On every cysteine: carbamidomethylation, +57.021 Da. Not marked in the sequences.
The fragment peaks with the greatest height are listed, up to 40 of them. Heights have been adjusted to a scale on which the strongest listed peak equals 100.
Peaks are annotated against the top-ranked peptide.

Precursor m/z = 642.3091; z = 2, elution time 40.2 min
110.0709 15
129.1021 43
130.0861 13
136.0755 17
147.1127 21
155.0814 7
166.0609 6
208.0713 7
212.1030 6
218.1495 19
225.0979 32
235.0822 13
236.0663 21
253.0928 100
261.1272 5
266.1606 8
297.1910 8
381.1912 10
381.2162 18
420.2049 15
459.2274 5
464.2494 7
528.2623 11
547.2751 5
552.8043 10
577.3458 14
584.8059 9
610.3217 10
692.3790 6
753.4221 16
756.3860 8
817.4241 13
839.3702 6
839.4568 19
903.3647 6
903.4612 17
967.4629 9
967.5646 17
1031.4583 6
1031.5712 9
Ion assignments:
y1 +K 147.1127
y2 +A 218.1495
y3 +Y 381.2162
y9^2+ 584.8059
b2 +DH 253.0928
b3 +K 381.1912
b4 +F 528.2623
b6 +DL 756.3860
y1-18 129.1021
y1-17 130.0861
b2-18 235.0822
a2 225.0979
int(LM[+15.9949]) 261.1272
imm. H 110.0709
imm. Y 136.0755
Candidate: DHKFDLM[+15.9949]YAK 0.99
Modified residues: oxidation on M7
Molecular formula: C58H86N14O17S
Intensity explained: 57%
Neutral mass: 1282.604 Da

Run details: Organism(s): Homo sapiens. The sample: clinical group: histologically normal; time: adult; material: frontal cortex; extract: basic reversed-phase peptide fractionation; method: basic reversed-phase fractionation, LTQ Orbitrap Elite; fraction: 18. Tandem mass spectra were obtained by HCD.